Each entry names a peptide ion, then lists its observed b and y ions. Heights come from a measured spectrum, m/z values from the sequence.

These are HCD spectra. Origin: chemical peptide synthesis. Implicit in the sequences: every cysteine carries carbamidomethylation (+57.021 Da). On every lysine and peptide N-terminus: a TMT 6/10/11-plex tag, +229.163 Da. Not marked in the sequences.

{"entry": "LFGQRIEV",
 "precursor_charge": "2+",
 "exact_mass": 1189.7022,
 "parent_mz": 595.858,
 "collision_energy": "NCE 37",
 "masses": [848.462, 701.394, 675.403, 537.319, 516.314, 490.323, 472.798, 416.256, 343.254],
 "heights": [82, 27, 45, 64, 9, 73, 27, 100, 100],
 "ann": ["y(7)", "y(6)", "b(4)", "b(7)^2", "y(4)", "b(2)", "b(6)^2", "b(5)^2", "b(1)"]}

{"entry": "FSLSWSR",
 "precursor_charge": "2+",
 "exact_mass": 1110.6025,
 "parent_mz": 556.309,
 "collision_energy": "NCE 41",
 "masses": [850.466, 735.378, 664.387, 648.346, 577.355, 535.262, 464.271, 448.230, 377.239, 262.151, 175.119],
 "heights": [9, 33, 98, 12, 61, 14, 58, 10, 35, 15, 100],
 "ann": ["b(5)", "y(6)", "b(4)", "y(5)", "b(3)", "y(4)", "b(2)", "y(3)", "b(1)", "y(2)", "y(1)"]}

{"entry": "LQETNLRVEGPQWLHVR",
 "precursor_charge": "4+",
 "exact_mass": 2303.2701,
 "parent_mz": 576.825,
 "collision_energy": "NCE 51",
 "masses": [992.542, 928.530, 838.468, 815.446, 797.941, 733.912, 710.410, 701.403, 685.385, 656.875, 600.355, 592.353, 542.819, 524.330, 471.313, 468.264, 411.246, 343.254, 274.187, 262.669, 206.127, 175.119],
 "heights": [3, 9, 3, 27, 3, 2, 20, 12, 22, 37, 30, 5, 35, 45, 40, 2, 67, 68, 45, 1, 22, 100],
 "ann": ["y(8)", "b(6)", "y(6)", "b(5)", "b(12)^2", "b(11)^2", "y(5)", "b(4)", "b(10)^2", "b(9)^2", "b(3)", "b(8)^2", "b(7)^2", "y(4)", "b(2)", "y(7)^2", "y(3)", "b(1)", "y(2)", "y(4)^2", "y(3)^2", "y(1)"]}

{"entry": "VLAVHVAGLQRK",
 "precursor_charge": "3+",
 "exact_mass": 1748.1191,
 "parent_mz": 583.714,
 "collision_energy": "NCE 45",
 "masses": [1420.895, 1307.811, 1236.774, 1137.705, 1000.646, 976.614, 901.578, 830.541, 749.487, 710.951, 654.409, 618.891, 612.428, 569.356, 513.360, 500.827, 488.811, 451.293, 442.323, 387.263, 376.276, 375.247, 329.239],
 "heights": [5, 4, 6, 19, 20, 4, 33, 12, 10, 4, 5, 6, 100, 17, 99, 4, 23, 3, 46, 5, 81, 29, 51],
 "ann": ["y(11)", "y(10)", "y(9)", "y(8)", "y(7)", "b(8)", "y(6)", "y(5)", "b(5)", "y(11)^2", "y(10)^2", "y(9)^2", "b(4)", "y(8)^2", "b(3)", "y(7)^2", "b(8)^2", "y(6)^2", "b(2)", "y(4)^2", "y(1)", "b(5)^2", "b(1)"]}

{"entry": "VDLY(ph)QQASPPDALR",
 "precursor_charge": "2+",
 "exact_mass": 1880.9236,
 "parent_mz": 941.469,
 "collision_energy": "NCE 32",
 "masses": [1707.819, 1553.700, 1523.698, 1438.673, 1325.589, 1214.566, 1127.534, 1082.559, 1056.496, 954.500, 928.438, 826.442, 800.379, 755.405, 668.373, 571.320, 557.350, 474.267, 444.266, 359.240, 329.239, 288.203, 175.119],
 "heights": [5, 9, 8, 16, 5, 17, 17, 7, 14, 10, 12, 15, 13, 23, 87, 8, 22, 5, 92, 100, 49, 8, 46],
 "ann": ["b(13)", "y(13)", "b(11)", "y(12)", "y(11)", "b(8)", "b(7)", "y(10)", "b(6)", "y(9)", "b(5)", "y(8)", "b(4)", "y(7)", "y(6)", "y(5)", "b(3)", "y(4)", "b(2)", "y(3)", "b(1)", "y(2)", "y(1)"]}

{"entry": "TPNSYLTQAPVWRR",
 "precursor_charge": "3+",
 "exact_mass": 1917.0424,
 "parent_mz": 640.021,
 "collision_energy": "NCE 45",
 "masses": [1126.648, 1013.564, 1006.541, 912.516, 905.493, 794.422, 792.409, 784.458, 745.897, 713.421, 645.359, 629.346, 616.368, 542.314, 507.286, 392.732, 357.214, 331.220, 175.119],
 "heights": [3, 6, 6, 4, 13, 7, 50, 7, 2, 13, 3, 100, 2, 56, 3, 4, 11, 75, 100],
 "ann": ["y(9)", "y(8)", "b(7)", "y(7)", "b(6)", "y(13)^2", "b(5)", "y(6)", "y(12)^2", "y(5)", "y(10)^2", "b(4)", "y(4)", "b(3)", "y(8)^2", "y(6)^2", "y(5)^2", "y(2)", "y(1)"]}

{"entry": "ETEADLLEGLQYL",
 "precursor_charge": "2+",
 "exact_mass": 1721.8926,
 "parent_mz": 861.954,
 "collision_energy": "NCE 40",
 "masses": [1187.599, 1130.578, 1001.535, 888.451, 775.367, 660.340, 589.303, 460.260, 359.213, 295.165, 132.102],
 "heights": [12, 7, 13, 61, 100, 8, 15, 6, 8, 5, 5],
 "ann": ["b(9)", "b(8)", "b(7)", "b(6)", "b(5)", "b(4)", "b(3)", "b(2)", "b(1)", "y(2)", "y(1)"]}

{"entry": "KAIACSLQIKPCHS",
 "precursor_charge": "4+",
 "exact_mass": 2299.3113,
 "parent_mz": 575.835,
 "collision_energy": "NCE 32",
 "masses": [970.534, 857.450, 722.442, 686.744, 665.899, 601.870, 601.049, 548.292, 545.328, 501.812, 500.192, 429.229, 421.797, 403.139, 386.278, 329.736, 294.218, 243.109],
 "heights": [2, 4, 5, 9, 20, 14, 100, 7, 21, 8, 23, 2, 4, 4, 7, 3, 2, 15],
 "ann": ["y(6)", "y(5)", "b(9)^2", "b(12)^3", "b(8)^2", "b(7)^2", "b(10)^3", "y(12)^3", "b(6)^2", "b(5)^2", "y(4)", "y(5)^2", "b(4)^2", "y(3)", "b(3)^2", "b(2)^2", "b(1)^2", "y(2)"]}

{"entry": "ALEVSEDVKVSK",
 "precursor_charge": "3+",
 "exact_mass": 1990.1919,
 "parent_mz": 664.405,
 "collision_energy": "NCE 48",
 "masses": [1072.572, 973.504, 858.477, 729.434, 642.402, 562.376, 543.334, 509.855, 463.308, 414.291, 376.276, 301.207],
 "heights": [2, 20, 3, 7, 15, 13, 74, 2, 23, 48, 17, 100],
 "ann": ["b(8)", "b(7)", "b(6)", "b(5)", "b(4)", "y(3)", "b(3)", "y(5)^2", "y(2)", "b(2)", "y(1)", "b(1)"]}

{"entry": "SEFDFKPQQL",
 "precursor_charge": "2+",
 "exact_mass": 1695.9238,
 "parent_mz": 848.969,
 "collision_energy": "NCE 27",
 "masses": [1251.693, 1212.667, 1104.625, 989.598, 855.409, 842.530, 783.422, 719.393, 708.340, 655.363, 606.837, 593.313, 485.272, 446.245, 317.202],
 "heights": [16, 37, 6, 72, 13, 5, 82, 43, 100, 8, 64, 13, 48, 22, 11],
 "ann": ["y(8)", "b(6)", "y(7)", "y(6)", "b(5)", "y(5)", "b(9)^2", "b(8)^2", "b(4)", "b(7)^2", "b(6)^2", "b(3)", "y(4)", "b(2)", "b(1)"]}

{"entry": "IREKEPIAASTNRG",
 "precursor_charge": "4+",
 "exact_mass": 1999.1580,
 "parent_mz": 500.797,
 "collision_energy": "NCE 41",
 "masses": [886.474, 789.421, 777.474, 698.440, 676.337, 662.921, 606.379, 605.300, 590.349, 557.853, 534.263, 518.652, 489.641, 465.962, 447.231, 442.283, 404.589, 372.238, 346.183, 343.254, 329.223, 314.703, 250.181, 232.140],
 "heights": [51, 14, 5, 18, 85, 18, 8, 65, 15, 15, 54, 15, 16, 24, 21, 26, 32, 100, 10, 6, 8, 4, 7, 4],
 "ann": ["y(9)", "y(8)", "b(10)^2", "b(8)^2", "y(7)", "b(7)^2", "b(6)^2", "y(6)", "b(12)^3", "b(5)^2", "y(5)", "b(10)^3", "b(9)^3", "b(8)^3", "y(4)", "b(7)^3", "b(6)^3", "b(5)^3", "y(3)", "b(1)", "b(4)^3", "b(3)^2", "b(2)^2", "y(2)"]}

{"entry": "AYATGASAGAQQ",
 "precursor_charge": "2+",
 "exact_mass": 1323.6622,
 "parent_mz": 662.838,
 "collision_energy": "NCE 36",
 "masses": [1178.600, 1050.542, 979.505, 922.483, 851.446, 764.414, 693.377, 636.355, 535.308, 474.231, 464.271, 403.194, 346.172, 301.207, 275.135, 147.076],
 "heights": [6, 27, 56, 24, 58, 76, 67, 46, 60, 2, 43, 2, 5, 35, 32, 100],
 "ann": ["b(11)", "b(10)", "b(9)", "b(8)", "b(7)", "b(6)", "b(5)", "b(4)", "b(3)", "y(5)", "b(2)", "y(4)", "y(3)", "b(1)", "y(2)", "y(1)"]}